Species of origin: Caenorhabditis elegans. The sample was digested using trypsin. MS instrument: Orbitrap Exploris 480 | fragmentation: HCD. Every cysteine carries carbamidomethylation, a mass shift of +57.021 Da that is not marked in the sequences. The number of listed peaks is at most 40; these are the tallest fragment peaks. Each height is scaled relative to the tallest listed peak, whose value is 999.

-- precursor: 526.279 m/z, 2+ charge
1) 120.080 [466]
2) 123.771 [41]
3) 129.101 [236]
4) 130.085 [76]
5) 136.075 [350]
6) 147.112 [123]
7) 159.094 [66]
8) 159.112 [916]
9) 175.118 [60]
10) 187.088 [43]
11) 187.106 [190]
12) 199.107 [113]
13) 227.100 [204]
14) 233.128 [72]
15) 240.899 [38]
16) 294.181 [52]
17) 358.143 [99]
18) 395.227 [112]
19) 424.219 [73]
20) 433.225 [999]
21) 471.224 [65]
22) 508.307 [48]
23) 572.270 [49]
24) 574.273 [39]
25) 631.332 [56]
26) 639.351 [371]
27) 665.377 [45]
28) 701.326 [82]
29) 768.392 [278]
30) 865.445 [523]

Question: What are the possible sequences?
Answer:
1. SVPEMLTFK [very strong, 99%]

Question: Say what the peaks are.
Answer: imm F = 120.080 | y1-H2O = 129.101 | y1-NH3 = 130.085 | y1 = 147.112 | a2 = 159.112 | b2 = 187.106 | internal PE-CO = 199.107 | internal PE = 227.100 | y2 = 294.181 | internal PEM = 358.143 | y3 = 395.227 | y7-H2O^2 = 424.219 | y7^2 = 433.225 | internal PEML = 471.224 | y4 = 508.307 | internal PEMLT = 572.270 | y5 = 639.351 | y6 = 768.392 | y7 = 865.445

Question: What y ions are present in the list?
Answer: y1, y2, y3, y4, y5, y6 and y7.

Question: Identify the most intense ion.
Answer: Assignment for m/z 433.225: y7^2, i.e. the last 7 residues (PEMLTFK), charge 2+.